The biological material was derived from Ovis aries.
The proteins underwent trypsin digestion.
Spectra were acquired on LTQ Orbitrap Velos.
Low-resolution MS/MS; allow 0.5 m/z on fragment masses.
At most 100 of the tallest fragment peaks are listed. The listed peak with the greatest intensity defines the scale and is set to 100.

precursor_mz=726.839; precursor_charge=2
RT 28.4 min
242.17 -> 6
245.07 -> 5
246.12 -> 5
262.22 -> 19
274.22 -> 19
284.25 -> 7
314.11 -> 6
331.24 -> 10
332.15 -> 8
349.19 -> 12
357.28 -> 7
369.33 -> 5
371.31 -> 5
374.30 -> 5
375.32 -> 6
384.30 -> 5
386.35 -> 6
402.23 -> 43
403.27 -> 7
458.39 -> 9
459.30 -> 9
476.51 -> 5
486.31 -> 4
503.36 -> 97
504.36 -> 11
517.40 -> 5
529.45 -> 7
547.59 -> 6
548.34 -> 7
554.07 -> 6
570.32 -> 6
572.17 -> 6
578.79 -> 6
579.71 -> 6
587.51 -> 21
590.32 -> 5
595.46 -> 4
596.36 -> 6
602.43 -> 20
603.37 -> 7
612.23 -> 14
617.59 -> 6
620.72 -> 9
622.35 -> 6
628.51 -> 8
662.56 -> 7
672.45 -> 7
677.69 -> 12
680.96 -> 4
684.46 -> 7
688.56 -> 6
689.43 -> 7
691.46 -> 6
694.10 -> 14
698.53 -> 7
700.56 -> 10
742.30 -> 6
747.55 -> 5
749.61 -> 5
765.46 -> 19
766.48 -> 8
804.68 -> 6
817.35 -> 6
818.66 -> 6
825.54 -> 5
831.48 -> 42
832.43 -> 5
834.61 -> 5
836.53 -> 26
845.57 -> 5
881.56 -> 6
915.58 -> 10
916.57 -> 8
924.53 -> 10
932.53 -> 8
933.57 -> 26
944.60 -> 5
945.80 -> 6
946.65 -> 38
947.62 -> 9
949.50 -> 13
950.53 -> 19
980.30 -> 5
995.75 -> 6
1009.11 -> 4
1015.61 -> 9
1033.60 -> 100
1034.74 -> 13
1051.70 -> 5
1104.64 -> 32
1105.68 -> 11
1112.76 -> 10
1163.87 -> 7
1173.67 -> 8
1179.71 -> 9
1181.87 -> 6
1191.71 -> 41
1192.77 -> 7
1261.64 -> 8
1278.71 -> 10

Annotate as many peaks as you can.
y2 274.22; y4 503.36; y5 602.43; y7 831.48; y8 946.65; y9 1033.60; y10 1104.64; y11 1191.71; y11++ 596.36; b2 262.22; b3 349.19; b6 622.35; b9 950.53; b11 1179.71; b12 1278.71; y3-H2O 384.30; y4-NH3 486.31; y6-H2O 698.53; y9-H2O 1015.61; y11-H2O 1173.67; y11-H2O++ 587.51; b3-H2O 331.24; b9-H2O 932.53; b12-NH3 1261.64; y3 or b4-H2O 402.23; y4 isotope 504.36; y5 isotope 603.37; y7 isotope 832.43; y8 isotope 947.62; y9 isotope 1034.74; y10 isotope 1105.68; y11 isotope 1192.77

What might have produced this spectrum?
#1 FNSASDDNVTQVR, probability 0.99

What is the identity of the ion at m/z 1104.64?
The ion observed at m/z 1104.64 is y10. It represents the last 10 residues (ASDDNVTQVR), charge 1+.

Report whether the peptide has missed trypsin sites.
No, none.